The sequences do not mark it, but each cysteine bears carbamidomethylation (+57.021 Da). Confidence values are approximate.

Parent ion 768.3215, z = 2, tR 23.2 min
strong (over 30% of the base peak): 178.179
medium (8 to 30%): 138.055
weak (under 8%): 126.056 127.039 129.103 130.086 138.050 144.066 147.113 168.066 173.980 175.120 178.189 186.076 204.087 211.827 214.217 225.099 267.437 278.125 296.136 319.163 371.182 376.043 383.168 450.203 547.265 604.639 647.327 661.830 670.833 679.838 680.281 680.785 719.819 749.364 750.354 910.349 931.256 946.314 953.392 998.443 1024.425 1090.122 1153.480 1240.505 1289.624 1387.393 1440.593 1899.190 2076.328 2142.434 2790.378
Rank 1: SAHSEAADSTEMGDK
Reliability: very likely, 90%
Modifications: none
Formula: C59H94N18O28S
Intensity explained: 12%
Cleavages seen: 7 of 14
Protein's organism: Mus musculus
Precursor neutral mass: 1534.628 Da
Peptide ends: one end was not made by the enzyme
Residues whose order the peaks leave open: S1-H3, A7-E11, G13-D14
Peaks accounted for:
1240.505: y12
296.136: b3
1024.425: y10
450.203: y4
319.163: y3
953.392: y9
147.113: y1
278.125: b3-H2O
383.168: b4
1153.480: y11
129.103: y1-H2O
130.086: y1-NH3

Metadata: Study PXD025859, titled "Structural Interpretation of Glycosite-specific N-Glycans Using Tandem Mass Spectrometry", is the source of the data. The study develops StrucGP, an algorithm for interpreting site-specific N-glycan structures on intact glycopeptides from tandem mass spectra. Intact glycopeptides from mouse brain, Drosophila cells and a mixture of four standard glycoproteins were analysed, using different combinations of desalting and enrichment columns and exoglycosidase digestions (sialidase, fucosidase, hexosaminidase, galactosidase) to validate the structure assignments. Sample details: organism: Mus musculus; material: brain; treatment: fucosidase. Enzyme: trypsin. Fragmentation was carried out by HCD, with Orbitrap Fusion Lumos as the instrument.